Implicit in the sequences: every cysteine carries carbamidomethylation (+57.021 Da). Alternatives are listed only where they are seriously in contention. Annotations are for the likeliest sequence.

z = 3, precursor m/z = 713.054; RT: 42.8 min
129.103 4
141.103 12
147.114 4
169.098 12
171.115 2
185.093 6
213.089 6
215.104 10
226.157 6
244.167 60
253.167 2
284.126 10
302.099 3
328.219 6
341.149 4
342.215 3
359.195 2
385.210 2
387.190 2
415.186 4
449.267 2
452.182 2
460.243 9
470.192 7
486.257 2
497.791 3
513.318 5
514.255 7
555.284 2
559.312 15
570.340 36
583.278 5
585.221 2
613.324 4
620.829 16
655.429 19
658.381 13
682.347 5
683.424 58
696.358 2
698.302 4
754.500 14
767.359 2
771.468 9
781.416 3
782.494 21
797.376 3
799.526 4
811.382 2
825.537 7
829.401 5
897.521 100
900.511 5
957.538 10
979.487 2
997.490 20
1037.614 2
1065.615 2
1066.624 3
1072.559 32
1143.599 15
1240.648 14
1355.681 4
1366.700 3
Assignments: y1 (147.11); y2 (244.17); y3 (359.20); y4 (460.24); y5 (559.31); y6 (658.38); y7 (771.47); y8 (900.51); y9 (957.54); y10 (1072.56); y11 (1143.60); y12 (1240.65); y12++ (620.83); y13 (1355.68); b5 (513.32); b6 (570.34); b7 (683.42); b7++ (342.22); b8 (782.49); b9 (897.52); b9++ (449.27); b10++ (497.79); b11 (1065.62); b14 (1366.70); y1-H2O (129.10); y2-H2O (226.16); b2-NH3 (253.17); b16-NH3++ (781.42); a7 (655.43); a8 (754.50); a11 (1037.61); int PA-CO (141.10); int PA (169.10); int GI (171.12); int DP-CO (185.09); int DP (213.09); int VD (215.10); int DPA (284.13); int N[+0.9840]GE (302.10); int PAN[+0.9840]G (341.15); int GIVD (385.21); int N[+0.9840]GEI (415.19); int PAN[+0.9840]GE (470.19); int PAN[+0.9840]GEI (583.28)
Plausible peptides:
1) IRTAAGIVDPAN[+0.9840]GEIVVTDPK - near certain
Modifications: deamidation on N12 | Chemical formula: C93H157N25O32 | Calculated monoisotopic mass: 2136.1426 Da | Share of listed intensity explained: 87% | Bonds covered: 16 of 20 | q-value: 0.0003 | From protein: Protein 4.1 homolog isoform X1 (LOC113494423, A0A7E5VJS5) | Protein positions: 1820-1840 | Measured neutral mass: 2136.140 Da

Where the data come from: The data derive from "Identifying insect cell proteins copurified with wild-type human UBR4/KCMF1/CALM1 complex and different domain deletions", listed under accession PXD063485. The origin of the sample is Trichoplusia ni. Peptides were produced with trypsin as the protease. Note that the data were acquired on Orbitrap Exploris 480 with HCD fragmentation.